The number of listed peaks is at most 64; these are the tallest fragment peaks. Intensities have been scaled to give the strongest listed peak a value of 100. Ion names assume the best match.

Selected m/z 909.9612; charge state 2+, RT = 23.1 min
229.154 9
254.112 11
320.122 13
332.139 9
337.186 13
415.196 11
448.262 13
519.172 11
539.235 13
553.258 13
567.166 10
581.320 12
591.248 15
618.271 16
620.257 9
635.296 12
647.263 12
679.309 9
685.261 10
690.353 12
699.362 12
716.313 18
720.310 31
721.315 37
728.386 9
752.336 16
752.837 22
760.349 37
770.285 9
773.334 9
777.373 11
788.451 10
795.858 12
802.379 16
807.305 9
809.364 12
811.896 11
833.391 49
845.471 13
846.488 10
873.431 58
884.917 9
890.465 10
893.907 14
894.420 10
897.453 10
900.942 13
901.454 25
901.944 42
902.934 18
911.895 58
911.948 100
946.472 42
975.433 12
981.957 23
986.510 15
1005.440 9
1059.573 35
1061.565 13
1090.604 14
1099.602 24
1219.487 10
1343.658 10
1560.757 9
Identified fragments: internal MEEE 519.17, b5 647.26, y6 720.31, b6 760.35, y7 833.39, b7 873.43, p-H2O++ 900.94, p-NH3++ 901.45, y8 946.47, b8 986.51, y9 1059.57, b9 1099.60, b11 1343.66
Sequence: KMEEEILLLEDQNSK (confidence 90%)
Chemical formula: C77H131N19O29S
Theoretical neutral mass: 1817.9081 Da
Intensity explained: 31%
Bond coverage: 6 of 14
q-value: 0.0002
Protein: Myosin-10 (MYH10, P35580)
Protein positions: 982-996
Taxon: Homo sapiens
Precursor neutral mass: 1817.908 Da

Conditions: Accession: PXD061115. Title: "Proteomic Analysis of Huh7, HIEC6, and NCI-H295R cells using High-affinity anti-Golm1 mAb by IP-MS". The analysed material came from Homo sapiens. Proteins were digested with trypsin. The mass spectrometer was Bruker Daltonics timsTOF series.